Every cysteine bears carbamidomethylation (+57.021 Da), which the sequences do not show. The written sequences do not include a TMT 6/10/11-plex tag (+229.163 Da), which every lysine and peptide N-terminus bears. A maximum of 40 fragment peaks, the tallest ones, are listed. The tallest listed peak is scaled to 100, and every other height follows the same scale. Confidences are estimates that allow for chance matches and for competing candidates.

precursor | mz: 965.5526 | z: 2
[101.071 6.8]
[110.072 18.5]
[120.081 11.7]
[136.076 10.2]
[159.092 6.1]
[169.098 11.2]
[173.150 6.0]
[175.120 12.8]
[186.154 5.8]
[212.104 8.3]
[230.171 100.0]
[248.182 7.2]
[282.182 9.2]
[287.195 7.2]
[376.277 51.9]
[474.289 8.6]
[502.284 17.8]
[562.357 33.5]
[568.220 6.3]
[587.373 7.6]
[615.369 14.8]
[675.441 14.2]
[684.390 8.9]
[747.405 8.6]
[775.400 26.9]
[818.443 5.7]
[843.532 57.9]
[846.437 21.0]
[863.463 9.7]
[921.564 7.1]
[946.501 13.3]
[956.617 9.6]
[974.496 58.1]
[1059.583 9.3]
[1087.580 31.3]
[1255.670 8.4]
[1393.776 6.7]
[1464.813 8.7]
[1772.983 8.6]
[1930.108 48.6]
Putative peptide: GGGTLCAQLPALWK
P(correct): 0.99
Modifications: only the fixed ones; Monoisotopic mass: 1929.0912 Da; Backbone bonds with an ion: 10 of 13; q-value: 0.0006; From protein: Deoxyribonuclease-2-alpha (DNASE2, O00115); Protein positions: 322-335
Fragment annotation:
[101.071 6.8] Q immonium
[110.072 18.5] unknown
[120.081 11.7] unknown
[136.076 10.2] unknown
[159.092 6.1] W immonium
[169.098 11.2] int. PA
[173.150 6.0] unknown
[175.120 12.8] unknown
[186.154 5.8] unknown
[212.104 8.3] unknown
[230.171 100.0] whole tag
[248.182 7.2] unknown
[282.182 9.2] int. LPA
[287.195 7.2] b1
[376.277 51.9] y1
[474.289 8.6] a4
[502.284 17.8] b4
[562.357 33.5] y2
[568.220 6.3] unknown
[587.373 7.6] a5
[615.369 14.8] b5
[675.441 14.2] y3
[684.390 8.9] unknown
[747.405 8.6] a6
[775.400 26.9] b6
[818.443 5.7] a7
[843.532 57.9] y5
[846.437 21.0] b7
[863.463 9.7] unknown
[921.564 7.1] unknown
[946.501 13.3] a8
[956.617 9.6] y6
[974.496 58.1] b8
[1059.583 9.3] a9
[1087.580 31.3] b9
[1255.670 8.4] b11
[1393.776 6.7] unknown
[1464.813 8.7] unknown
[1772.983 8.6] unknown
[1930.108 48.6] precursor

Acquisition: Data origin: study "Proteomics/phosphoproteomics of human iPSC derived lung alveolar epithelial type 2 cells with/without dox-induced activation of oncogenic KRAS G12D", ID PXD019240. In terms of species, the sample is from Homo sapiens. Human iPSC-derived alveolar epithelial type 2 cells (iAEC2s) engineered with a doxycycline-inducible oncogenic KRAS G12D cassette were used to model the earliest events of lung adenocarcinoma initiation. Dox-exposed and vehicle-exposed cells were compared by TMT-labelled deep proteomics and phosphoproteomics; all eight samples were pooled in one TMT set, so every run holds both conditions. The sample: strain: iPSC line with NKX2-1 GFP and SFTPC tdTomato reporters; material: iPSC-derived alveolar epithelial type 2 cells; genotype: doxycycline-inducible KRAS G12D in AAVS1; extract: whole proteome; tmt mix: doxycycline vs vehicle. The proteins were cleaved with trypsin. Instrument | Q Exactive HF-X. Processing: isotope clusters collapsed and converted to charge 1; other peaks left as measured.